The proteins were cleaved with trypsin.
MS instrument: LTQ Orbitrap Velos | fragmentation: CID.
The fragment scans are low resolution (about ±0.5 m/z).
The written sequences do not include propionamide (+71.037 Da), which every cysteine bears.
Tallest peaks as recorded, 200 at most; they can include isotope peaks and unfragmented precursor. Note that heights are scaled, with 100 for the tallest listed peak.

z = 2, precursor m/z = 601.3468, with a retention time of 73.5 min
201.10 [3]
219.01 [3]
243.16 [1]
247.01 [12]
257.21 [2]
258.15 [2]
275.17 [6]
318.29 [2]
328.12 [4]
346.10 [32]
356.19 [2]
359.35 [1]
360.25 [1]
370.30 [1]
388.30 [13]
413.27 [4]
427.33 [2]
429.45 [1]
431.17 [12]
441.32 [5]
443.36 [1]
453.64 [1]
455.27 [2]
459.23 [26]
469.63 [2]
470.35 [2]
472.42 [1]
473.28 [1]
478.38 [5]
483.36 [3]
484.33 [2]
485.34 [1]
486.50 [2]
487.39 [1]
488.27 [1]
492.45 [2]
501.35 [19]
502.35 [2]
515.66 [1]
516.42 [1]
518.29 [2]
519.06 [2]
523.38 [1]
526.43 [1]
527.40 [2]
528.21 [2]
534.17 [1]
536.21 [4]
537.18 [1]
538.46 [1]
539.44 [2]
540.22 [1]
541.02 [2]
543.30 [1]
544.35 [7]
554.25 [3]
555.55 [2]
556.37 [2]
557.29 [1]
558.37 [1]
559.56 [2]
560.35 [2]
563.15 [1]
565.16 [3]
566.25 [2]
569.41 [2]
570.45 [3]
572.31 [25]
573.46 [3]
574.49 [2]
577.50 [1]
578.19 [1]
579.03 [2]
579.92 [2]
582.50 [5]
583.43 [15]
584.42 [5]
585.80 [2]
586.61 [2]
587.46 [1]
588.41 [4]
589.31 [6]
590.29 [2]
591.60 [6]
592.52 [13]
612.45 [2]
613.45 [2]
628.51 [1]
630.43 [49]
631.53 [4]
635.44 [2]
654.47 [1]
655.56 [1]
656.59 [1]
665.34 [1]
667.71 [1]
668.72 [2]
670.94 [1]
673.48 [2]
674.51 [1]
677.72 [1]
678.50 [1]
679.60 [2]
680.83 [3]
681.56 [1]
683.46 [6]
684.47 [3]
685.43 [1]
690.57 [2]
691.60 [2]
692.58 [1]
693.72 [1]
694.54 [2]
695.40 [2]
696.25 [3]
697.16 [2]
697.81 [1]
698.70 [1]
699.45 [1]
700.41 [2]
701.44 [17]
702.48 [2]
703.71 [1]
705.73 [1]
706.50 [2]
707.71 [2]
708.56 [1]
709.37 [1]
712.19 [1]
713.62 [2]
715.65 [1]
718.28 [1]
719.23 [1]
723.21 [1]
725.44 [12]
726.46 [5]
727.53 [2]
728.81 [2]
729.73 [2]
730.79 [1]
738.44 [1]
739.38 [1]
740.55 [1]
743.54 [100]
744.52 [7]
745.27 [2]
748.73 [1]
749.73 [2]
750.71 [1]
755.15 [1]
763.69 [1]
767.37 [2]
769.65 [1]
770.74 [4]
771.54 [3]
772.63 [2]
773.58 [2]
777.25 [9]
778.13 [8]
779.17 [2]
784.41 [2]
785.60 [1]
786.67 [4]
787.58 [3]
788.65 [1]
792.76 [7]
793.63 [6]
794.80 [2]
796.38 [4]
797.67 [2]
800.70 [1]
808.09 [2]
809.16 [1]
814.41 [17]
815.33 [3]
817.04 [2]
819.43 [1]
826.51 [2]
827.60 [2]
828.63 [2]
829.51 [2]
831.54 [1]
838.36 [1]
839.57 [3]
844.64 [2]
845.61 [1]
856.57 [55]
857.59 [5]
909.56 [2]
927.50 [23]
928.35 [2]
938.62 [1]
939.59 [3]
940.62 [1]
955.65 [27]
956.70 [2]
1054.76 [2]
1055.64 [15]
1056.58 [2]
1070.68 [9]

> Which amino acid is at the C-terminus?
K (lysine).

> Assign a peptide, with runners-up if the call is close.
MDVILELLQK (99%)

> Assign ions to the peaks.
219.01 = a2, 247.01 = b2, 257.21 = y2-H2O, 275.17 = y2, 328.12 = b3-H2O, 346.10 = b3, 388.30 = y3, 431.17 = a4, 441.32 = b4-H2O, 459.23 = b4, 483.36 = y4-H2O, 501.35 = y4, 502.35 = y4 M+1, 544.35 = a5, 554.25 = b5-H2O, 572.31 = b5, 573.46 = b5 M+1, 592.52 = p-H2O²⁺, 630.43 = y5, 631.53 = y5 M+1, 683.46 = b6-H2O, 684.47 = b6-H2O M+1, 701.44 = b6, 702.48 = b6 M+1, 725.44 = y6-H2O, 743.54 = y6, 744.52 = y6 M+1, 796.38 = b7-H2O, 814.41 = b7, 815.33 = b7 M+1, 839.57 = y7-NH3, 856.57 = y7, 857.59 = y7 M+1, 927.50 = b8, 928.35 = b8 M+1, 955.65 = y8, 956.70 = y8 M+1, 1055.64 = b9, 1056.58 = b9 M+1, 1070.68 = y9

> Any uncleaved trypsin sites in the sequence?
The peptide contains none.

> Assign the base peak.
At m/z 743.54: y6, corresponding to the last 6 residues (LELLQK), charge 1+.

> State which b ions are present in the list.
b2, b3, b4, b5, b6, b7, b8 and b9.